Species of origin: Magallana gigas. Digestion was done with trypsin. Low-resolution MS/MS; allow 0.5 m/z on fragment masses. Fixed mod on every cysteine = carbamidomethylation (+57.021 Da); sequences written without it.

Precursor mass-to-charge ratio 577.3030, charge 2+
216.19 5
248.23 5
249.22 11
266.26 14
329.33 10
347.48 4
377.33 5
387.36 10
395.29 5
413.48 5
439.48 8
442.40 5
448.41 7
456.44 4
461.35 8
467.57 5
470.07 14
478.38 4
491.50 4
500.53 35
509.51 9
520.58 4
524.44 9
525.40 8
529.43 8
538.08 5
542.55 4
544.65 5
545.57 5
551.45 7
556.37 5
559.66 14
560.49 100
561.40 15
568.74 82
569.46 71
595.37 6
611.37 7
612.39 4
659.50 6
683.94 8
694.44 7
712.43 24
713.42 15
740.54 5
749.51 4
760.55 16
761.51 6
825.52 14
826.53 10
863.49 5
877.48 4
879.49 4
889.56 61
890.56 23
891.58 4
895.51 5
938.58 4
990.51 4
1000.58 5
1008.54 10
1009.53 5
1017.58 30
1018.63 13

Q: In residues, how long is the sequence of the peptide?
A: The peptide is 10 residues long.

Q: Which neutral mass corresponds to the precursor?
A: The expression (m/z − 1.00728) × 2 evaluates to 1152.591 Da.

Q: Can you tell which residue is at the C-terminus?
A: R, arginine.

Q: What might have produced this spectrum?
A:
1. NTLITSHPDR (0.99)

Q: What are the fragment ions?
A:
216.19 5 b2+
248.23 5 ?
249.22 11 ?
266.26 14 ?
329.33 10 b3+
347.48 4 ?
377.33 5 ?
387.36 10 y3+
395.29 5 ?
413.48 5 y7++
439.48 8 ?
442.40 5 b4+
448.41 7 ?
456.44 4 ?
461.35 8 ?
467.57 5 ?
470.07 14 y8++
478.38 4 ?
491.50 4 ?
500.53 35 ?
509.51 9 ?
520.58 4 ?
524.44 9 y4+
525.40 8 ?
529.43 8 ?
538.08 5 ?
542.55 4 ?
544.65 5 ?
545.57 5 ?
551.45 7 ?
556.37 5 ?
559.66 14 ?
560.49 100 ?
561.40 15 ?
568.74 82 p-H2O++
569.46 71 ?
595.37 6 ?
611.37 7 y5+
612.39 4 ?
659.50 6 ?
683.94 8 ?
694.44 7 y6-H2O+
712.43 24 y6+
713.42 15 y6+ 13C
740.54 5 ?
749.51 4 b7-H2O+
760.55 16 ?
761.51 6 ?
825.52 14 y7+
826.53 10 ?
863.49 5 ?
877.48 4 ?
879.49 4 ?
889.56 61 ?
890.56 23 ?
891.58 4 ?
895.51 5 ?
938.58 4 y8+
990.51 4 ?
1000.58 5 ?
1008.54 10 ?
1009.53 5 ?
1017.58 30 ?
1018.63 13 ?

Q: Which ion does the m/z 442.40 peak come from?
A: The m/z 442.40 peak is b4+, meaning the first 4 residues (NTLI), charge 1+.

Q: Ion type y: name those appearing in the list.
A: y3, y4, y5, y6, y7 and y8.

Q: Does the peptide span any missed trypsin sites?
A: No missed sites.

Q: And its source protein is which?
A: Peripheral plasma membrane protein CASK (A0A8W8IPP4), residues 745 to 754 (other genes whose proteins hold it: 2).